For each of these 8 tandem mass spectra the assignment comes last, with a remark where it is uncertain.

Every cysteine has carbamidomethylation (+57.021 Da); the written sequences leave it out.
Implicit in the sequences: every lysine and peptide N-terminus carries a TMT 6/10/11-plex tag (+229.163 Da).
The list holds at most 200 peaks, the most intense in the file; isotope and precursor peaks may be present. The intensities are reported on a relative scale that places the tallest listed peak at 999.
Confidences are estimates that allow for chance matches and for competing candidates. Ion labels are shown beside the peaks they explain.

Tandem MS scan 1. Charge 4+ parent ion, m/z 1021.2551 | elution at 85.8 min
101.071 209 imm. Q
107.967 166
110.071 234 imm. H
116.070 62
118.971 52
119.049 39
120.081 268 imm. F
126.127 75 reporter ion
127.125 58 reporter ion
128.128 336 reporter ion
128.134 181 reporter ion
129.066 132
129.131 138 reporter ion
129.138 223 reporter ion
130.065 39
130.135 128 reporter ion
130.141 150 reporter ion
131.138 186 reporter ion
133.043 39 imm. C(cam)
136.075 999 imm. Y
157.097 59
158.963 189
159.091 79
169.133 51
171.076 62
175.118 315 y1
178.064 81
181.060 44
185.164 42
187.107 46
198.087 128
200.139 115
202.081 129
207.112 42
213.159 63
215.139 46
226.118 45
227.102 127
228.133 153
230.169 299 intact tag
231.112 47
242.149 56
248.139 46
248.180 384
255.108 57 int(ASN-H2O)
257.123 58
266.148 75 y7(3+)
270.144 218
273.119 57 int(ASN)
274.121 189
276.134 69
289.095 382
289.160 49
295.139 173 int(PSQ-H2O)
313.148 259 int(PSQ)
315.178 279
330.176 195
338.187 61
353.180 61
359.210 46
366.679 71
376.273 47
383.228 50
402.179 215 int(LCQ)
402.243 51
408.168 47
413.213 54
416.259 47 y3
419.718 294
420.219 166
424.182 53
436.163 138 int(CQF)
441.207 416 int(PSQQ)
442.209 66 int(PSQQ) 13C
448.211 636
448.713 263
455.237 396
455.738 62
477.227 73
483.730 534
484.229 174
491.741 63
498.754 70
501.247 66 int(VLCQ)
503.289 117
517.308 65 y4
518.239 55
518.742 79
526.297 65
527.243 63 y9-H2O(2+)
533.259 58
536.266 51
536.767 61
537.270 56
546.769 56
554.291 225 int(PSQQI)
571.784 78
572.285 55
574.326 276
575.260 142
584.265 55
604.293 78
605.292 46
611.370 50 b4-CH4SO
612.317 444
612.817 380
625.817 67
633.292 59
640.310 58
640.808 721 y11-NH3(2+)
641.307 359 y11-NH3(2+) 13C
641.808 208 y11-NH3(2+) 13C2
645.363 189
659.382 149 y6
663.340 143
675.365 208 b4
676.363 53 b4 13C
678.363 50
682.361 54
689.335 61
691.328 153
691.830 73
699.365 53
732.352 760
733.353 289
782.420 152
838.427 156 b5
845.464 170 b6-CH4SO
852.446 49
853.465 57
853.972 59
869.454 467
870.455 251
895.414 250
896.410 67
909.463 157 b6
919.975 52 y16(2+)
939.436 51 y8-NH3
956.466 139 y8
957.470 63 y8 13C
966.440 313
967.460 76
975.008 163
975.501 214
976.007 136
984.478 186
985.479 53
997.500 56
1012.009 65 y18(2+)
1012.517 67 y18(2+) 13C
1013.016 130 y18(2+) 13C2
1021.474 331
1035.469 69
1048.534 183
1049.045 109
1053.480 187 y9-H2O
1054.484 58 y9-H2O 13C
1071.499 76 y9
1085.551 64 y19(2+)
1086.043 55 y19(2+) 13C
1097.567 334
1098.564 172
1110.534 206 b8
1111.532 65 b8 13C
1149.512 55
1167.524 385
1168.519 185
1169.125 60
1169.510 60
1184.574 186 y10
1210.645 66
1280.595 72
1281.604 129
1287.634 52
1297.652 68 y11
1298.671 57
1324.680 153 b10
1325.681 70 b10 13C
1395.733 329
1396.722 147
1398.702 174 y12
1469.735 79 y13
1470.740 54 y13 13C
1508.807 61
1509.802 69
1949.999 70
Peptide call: VM[Oxidation]AQYASNITSVLCQFPSQQIATILDCHAATLQR via the M+1 peak
Match probability: 50%
Competing matches: VM[Oxidation]AQYASNITSVLCQ[Deamidated]FPSQQIATILDCHAATLQR (prob. 40%)
A deamidated peptide is hard to tell from a heavier isotope of the unmodified one.
Protein match: Acetyl-CoA carboxylase 2 (Acacb, E9Q4Z2)

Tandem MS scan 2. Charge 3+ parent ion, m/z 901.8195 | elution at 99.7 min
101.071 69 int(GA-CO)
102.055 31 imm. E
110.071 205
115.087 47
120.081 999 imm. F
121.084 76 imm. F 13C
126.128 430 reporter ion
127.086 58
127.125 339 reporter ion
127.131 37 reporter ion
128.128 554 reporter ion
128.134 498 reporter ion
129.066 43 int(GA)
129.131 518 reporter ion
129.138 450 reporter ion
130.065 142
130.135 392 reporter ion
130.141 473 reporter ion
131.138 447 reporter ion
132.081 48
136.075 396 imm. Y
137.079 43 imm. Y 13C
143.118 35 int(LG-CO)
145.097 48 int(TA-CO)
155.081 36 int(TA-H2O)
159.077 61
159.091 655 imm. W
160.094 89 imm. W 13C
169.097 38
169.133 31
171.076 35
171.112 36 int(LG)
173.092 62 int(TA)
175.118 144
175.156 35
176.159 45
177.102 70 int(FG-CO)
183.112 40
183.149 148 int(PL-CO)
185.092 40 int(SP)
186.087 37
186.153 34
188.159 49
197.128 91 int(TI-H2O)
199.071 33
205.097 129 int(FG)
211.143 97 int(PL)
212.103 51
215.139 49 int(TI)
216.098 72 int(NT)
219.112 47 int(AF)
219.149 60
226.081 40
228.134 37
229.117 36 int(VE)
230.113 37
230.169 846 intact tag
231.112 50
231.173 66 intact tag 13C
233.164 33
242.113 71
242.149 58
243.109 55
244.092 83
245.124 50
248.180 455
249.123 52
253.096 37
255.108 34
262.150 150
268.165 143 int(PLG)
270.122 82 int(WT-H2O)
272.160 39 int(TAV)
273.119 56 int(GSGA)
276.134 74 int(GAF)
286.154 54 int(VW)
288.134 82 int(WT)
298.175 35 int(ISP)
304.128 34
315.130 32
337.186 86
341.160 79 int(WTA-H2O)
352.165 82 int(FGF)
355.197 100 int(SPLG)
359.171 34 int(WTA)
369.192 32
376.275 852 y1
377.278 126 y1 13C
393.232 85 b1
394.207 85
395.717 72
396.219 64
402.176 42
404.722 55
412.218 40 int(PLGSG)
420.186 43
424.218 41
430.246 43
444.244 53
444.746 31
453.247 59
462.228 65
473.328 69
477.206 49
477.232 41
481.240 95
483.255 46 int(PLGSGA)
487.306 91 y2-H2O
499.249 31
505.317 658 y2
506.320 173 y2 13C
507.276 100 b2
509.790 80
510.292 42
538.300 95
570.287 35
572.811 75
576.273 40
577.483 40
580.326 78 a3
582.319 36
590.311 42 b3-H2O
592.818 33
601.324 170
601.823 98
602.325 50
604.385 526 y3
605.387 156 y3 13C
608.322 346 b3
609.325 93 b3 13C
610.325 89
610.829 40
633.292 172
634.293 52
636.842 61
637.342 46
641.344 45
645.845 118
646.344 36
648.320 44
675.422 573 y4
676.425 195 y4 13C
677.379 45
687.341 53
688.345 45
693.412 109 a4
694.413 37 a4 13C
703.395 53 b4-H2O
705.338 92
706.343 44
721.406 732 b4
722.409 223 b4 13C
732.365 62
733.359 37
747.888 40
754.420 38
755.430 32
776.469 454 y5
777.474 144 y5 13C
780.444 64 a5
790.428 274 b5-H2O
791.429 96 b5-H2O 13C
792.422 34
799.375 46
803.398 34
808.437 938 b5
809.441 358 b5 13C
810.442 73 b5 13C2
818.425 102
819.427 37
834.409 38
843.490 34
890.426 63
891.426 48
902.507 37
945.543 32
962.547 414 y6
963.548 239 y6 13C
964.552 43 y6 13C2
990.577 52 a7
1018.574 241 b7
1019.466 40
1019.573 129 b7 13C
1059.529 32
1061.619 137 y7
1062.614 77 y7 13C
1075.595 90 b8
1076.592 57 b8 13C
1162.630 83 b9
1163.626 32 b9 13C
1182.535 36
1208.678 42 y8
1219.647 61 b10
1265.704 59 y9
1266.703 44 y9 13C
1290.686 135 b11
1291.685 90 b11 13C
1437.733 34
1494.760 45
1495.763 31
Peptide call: YNTISPLGSGAFGFVWTAVEK via the M+1 peak
Match probability: 99%
Monoisotopic mass: 2701.4521 Da
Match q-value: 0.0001
Protein match: PAS domain-containing serine/threonine-protein kinase (Pask, Q8CEE6)

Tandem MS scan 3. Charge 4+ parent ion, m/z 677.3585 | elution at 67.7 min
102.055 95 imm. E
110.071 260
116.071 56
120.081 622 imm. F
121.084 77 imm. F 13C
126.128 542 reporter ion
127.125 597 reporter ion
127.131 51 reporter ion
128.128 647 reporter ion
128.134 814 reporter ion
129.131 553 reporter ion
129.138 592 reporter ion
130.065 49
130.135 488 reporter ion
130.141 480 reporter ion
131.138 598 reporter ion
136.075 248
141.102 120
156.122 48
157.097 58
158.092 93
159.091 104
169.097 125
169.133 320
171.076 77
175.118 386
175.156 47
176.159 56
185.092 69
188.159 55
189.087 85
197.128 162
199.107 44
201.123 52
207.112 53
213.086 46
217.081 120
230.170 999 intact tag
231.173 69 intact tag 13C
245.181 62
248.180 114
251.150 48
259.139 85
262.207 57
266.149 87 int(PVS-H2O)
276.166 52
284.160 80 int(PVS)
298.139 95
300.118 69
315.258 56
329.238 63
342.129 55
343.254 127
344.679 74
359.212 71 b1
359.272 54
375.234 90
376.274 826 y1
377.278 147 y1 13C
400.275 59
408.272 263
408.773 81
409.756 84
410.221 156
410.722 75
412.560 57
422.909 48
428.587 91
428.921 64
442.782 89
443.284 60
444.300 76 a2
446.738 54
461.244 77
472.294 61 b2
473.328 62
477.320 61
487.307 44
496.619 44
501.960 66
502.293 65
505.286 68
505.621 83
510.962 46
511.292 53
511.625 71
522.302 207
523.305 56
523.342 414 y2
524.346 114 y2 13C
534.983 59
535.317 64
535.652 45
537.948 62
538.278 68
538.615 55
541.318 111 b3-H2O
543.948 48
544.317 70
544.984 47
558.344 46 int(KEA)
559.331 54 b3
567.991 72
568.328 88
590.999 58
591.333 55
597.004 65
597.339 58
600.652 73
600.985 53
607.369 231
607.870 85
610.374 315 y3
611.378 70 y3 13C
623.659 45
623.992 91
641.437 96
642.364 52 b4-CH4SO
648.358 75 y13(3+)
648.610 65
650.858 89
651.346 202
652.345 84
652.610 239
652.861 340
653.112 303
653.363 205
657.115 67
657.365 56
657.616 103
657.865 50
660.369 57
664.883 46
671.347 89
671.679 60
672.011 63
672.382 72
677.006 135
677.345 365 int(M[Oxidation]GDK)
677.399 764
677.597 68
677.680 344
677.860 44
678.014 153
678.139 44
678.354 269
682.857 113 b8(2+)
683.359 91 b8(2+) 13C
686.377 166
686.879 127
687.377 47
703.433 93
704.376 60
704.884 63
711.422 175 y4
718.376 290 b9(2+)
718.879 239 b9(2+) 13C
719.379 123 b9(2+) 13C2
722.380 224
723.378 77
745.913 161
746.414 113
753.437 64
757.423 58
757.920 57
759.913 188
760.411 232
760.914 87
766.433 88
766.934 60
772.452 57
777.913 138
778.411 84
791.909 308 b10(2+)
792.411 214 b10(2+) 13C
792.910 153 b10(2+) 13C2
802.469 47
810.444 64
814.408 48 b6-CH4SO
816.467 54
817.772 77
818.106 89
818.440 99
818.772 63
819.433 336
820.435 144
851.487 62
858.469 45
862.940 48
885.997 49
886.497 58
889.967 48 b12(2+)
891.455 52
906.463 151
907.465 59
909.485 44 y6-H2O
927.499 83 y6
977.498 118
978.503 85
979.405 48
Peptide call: ELSM[Oxidation]GDKEAFPVSETSFK via the M+1 peak
Match probability: 99%
Monoisotopic mass: 2704.4238 Da
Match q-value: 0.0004
Protein match: TBC1 domain family member 1 (Tbc1d1, Q60949)

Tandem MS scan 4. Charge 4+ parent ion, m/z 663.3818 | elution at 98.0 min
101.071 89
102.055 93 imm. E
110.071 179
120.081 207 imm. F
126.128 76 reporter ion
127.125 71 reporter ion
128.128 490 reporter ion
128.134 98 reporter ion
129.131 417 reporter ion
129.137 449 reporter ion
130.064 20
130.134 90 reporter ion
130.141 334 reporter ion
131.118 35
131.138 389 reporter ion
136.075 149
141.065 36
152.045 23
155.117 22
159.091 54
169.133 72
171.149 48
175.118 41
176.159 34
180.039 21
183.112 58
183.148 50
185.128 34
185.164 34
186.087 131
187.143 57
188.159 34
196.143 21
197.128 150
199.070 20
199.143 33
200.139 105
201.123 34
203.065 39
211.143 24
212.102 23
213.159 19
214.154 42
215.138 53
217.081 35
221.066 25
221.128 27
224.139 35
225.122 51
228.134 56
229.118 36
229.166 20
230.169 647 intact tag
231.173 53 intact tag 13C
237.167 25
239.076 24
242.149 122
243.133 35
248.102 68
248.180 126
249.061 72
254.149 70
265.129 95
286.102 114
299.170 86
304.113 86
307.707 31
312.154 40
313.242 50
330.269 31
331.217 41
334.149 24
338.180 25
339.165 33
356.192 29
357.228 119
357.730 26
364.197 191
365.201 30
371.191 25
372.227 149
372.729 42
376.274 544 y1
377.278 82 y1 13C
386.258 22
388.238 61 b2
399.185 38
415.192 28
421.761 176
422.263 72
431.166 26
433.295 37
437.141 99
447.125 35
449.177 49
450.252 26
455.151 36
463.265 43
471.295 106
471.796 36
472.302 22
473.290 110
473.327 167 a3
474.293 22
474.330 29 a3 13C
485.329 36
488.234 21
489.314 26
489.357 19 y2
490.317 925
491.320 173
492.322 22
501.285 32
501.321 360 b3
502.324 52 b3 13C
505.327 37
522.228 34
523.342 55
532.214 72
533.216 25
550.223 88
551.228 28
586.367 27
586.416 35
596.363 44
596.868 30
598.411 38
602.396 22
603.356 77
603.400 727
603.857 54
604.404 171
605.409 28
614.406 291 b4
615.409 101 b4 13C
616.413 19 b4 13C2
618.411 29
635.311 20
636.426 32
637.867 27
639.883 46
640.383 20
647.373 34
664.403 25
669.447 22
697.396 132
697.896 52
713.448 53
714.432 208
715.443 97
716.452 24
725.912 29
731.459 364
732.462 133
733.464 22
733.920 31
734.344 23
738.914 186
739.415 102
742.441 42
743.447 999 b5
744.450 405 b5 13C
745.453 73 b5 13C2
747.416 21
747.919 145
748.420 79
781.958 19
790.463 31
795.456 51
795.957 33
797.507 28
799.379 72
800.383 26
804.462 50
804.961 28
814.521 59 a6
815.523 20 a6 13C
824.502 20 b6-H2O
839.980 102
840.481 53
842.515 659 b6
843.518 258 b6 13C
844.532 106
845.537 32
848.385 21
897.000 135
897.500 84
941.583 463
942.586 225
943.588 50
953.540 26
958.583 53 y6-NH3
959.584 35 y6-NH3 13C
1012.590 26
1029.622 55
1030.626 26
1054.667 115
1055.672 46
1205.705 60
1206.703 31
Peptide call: ASILEVCSALASLEPEFILK via the M+2 peak
Match probability: 75%

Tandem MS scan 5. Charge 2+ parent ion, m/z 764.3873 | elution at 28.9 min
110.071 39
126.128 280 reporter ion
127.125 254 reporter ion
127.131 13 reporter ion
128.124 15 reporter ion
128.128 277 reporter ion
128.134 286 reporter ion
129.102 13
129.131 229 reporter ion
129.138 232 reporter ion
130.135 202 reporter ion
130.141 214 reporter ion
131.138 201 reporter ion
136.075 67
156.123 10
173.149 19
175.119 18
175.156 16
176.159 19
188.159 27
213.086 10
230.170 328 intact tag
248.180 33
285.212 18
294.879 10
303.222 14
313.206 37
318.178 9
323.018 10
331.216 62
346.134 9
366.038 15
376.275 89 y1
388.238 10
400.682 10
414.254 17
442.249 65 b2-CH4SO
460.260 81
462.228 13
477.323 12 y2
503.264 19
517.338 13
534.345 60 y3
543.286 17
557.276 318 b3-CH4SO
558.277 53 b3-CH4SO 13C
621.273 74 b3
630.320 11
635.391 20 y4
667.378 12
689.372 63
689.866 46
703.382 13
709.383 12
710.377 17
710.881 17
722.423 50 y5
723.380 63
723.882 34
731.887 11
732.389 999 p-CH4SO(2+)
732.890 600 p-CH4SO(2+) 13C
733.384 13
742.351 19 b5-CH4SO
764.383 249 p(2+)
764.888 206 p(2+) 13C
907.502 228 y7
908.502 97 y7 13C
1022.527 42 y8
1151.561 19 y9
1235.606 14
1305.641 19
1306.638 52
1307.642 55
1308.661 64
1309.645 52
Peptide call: M[Oxidation]EN[Deamidated]GQSTGTK
Match probability: 99%
Monoisotopic mass: 1526.7652 Da
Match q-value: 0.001
Protein match: Poly(U)-binding-splicing factor PUF60 (Puf60, Q3UEB3)

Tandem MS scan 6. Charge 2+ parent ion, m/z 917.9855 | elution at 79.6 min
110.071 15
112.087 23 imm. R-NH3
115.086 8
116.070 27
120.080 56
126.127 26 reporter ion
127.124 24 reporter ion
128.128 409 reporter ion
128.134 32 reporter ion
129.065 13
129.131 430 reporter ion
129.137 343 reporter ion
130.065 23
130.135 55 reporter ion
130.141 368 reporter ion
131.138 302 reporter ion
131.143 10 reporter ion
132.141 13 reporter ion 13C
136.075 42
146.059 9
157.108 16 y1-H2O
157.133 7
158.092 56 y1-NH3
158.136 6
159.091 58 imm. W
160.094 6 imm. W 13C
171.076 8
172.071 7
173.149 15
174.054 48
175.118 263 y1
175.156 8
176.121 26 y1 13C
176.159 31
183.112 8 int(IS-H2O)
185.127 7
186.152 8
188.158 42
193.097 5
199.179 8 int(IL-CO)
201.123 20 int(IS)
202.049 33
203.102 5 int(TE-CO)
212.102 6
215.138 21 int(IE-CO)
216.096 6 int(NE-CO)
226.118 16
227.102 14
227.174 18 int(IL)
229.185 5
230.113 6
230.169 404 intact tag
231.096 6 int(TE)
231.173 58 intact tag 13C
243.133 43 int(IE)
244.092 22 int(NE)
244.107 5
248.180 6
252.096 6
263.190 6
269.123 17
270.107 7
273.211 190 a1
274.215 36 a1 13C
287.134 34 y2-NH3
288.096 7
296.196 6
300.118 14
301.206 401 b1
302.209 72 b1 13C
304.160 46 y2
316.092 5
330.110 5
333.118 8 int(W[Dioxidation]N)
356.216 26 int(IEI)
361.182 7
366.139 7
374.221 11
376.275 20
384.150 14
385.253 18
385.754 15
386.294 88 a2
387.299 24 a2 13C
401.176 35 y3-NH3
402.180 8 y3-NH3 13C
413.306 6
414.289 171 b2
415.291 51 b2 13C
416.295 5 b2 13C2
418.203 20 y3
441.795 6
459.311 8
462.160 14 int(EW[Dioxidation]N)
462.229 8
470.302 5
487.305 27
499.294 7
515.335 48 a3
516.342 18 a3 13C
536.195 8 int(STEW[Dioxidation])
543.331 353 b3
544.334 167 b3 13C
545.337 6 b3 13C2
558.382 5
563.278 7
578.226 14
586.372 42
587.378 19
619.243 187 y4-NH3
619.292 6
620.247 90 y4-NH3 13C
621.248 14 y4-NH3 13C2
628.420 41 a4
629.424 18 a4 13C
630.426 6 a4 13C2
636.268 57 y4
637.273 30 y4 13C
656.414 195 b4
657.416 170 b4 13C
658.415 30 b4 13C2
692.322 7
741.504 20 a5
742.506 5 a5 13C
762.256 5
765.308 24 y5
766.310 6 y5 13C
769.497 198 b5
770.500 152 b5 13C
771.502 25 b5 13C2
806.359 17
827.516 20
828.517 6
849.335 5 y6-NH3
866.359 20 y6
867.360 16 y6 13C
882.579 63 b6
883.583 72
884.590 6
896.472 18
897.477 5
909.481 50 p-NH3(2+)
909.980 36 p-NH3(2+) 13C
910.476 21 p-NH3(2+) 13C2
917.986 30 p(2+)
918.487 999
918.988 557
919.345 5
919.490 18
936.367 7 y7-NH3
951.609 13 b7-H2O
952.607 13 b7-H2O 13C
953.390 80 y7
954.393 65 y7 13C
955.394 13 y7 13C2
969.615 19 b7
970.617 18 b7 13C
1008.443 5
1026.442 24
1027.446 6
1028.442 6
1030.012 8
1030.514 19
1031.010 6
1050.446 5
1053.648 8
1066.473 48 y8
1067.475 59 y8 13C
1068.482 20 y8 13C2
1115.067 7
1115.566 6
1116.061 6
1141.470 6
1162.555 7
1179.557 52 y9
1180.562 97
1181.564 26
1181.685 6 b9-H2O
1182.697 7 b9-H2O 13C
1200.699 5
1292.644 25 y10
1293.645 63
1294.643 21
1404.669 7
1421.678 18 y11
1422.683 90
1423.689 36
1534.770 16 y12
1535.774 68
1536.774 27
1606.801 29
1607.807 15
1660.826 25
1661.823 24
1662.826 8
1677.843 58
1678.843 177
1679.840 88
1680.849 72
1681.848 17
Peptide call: AIEILISTEW[Dioxidation]NER
Match probability: 90%
Monoisotopic mass: 1833.9675 Da
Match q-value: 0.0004
Protein match: Phosphatidylinositol 3-kinase regulatory subunit alpha (Pik3r1, P26450)

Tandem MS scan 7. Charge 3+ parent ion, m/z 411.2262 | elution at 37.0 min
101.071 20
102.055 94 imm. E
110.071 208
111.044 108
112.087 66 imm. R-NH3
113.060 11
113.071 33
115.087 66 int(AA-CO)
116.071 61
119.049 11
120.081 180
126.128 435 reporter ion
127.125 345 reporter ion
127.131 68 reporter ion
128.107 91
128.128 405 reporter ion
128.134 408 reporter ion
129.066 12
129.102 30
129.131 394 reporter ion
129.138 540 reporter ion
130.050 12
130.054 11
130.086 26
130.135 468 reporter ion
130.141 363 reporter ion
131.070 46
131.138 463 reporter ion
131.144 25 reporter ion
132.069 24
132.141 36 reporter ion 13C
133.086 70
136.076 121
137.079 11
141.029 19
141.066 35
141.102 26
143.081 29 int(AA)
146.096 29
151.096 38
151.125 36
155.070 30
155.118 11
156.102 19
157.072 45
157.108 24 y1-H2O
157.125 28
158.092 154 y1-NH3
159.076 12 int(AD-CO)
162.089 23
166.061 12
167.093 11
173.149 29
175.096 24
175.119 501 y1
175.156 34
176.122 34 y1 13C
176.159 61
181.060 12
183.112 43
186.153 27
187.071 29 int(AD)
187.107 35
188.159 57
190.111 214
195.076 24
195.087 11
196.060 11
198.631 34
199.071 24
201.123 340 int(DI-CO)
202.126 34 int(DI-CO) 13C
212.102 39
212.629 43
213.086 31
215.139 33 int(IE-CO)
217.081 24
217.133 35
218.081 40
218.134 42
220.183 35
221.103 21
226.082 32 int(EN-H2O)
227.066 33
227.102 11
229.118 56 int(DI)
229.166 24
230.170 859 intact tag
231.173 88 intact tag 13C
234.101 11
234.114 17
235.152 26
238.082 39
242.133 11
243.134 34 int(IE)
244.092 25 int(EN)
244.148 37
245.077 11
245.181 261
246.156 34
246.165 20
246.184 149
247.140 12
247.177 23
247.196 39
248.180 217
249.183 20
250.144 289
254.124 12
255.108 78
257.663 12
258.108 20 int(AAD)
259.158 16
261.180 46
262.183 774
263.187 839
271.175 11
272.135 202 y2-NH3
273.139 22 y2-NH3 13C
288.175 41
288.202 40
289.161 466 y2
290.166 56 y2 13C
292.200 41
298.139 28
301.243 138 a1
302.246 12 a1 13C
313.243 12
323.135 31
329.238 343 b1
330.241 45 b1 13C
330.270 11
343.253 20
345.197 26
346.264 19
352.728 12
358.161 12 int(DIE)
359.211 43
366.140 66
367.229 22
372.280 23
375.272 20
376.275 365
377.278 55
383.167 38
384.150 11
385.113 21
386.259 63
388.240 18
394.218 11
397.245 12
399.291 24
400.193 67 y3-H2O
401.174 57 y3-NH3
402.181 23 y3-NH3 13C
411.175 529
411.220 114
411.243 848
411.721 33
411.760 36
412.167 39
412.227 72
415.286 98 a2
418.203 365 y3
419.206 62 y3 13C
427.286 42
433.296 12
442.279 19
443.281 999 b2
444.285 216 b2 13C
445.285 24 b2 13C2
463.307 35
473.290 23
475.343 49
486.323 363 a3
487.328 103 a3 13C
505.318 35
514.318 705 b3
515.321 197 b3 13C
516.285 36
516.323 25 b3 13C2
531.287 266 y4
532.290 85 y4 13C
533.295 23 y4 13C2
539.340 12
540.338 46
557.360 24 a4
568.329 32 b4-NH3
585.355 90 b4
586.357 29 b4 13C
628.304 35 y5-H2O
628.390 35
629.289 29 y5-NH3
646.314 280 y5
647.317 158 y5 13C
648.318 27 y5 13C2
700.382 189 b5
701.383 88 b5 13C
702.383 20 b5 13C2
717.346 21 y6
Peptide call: VNAADIENR via the M+1 peak
Match probability: 99%
Monoisotopic mass: 1229.6567 Da
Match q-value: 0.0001
Protein match: Tyrosine-protein phosphatase non-receptor type 6 (Ptpn6, P29351)

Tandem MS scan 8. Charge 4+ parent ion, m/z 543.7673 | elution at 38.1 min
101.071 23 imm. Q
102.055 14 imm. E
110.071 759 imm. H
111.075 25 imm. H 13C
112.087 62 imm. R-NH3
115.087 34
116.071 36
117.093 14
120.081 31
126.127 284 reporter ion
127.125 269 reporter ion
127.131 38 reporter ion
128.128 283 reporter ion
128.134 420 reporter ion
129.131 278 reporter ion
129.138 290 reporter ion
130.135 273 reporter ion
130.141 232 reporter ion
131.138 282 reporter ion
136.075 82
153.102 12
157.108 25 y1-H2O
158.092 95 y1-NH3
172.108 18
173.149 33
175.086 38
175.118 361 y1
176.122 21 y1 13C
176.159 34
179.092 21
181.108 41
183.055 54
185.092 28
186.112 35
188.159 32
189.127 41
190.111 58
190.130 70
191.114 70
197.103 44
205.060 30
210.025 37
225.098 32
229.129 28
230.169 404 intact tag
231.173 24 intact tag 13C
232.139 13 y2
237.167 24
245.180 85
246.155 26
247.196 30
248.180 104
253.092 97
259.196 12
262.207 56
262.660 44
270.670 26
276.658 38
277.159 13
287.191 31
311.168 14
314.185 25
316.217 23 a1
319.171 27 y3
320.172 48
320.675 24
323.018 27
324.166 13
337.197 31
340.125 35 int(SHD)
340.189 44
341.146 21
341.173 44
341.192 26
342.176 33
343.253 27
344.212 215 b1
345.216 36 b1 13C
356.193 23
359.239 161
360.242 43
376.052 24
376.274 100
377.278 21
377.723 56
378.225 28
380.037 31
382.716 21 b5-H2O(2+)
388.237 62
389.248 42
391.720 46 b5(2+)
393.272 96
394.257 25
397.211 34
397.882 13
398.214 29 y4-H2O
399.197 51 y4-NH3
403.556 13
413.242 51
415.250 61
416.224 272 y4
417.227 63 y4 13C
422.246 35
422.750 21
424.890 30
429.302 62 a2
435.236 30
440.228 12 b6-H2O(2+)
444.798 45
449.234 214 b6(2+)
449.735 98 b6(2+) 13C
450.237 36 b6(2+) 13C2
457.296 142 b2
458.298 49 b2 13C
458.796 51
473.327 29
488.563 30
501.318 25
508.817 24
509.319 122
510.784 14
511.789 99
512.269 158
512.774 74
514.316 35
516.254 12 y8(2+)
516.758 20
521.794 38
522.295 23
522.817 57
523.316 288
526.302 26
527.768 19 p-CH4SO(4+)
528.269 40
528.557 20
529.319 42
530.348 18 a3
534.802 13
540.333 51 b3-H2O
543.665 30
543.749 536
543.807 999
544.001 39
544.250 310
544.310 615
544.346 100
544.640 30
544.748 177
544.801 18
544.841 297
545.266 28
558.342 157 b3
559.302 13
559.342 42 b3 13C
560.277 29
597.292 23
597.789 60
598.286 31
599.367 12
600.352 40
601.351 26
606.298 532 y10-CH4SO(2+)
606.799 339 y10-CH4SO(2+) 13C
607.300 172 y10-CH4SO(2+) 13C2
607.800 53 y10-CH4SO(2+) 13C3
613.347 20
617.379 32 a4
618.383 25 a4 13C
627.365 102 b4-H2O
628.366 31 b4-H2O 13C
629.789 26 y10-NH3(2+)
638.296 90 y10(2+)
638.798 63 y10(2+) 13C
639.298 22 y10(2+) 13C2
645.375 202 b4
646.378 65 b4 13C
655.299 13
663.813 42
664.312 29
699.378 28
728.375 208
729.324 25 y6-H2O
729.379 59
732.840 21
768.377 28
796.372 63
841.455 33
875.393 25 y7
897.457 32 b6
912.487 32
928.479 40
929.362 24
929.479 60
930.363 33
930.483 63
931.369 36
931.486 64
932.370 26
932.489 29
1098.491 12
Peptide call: NLTSHDPM[Oxidation]RQW[Oxidation]EPSGR
Match probability: 65%
Competing matches: NLTSHDP[Oxidation]M[Oxidation]RQWEPSGR (prob. 5%)
The site of the modification is ambiguous.

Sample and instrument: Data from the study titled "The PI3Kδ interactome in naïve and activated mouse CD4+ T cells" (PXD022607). Taxon: Mus musculus. The enzyme used for digestion was trypsin. MS/MS on Q Exactive Plus, fragmentation by HCD.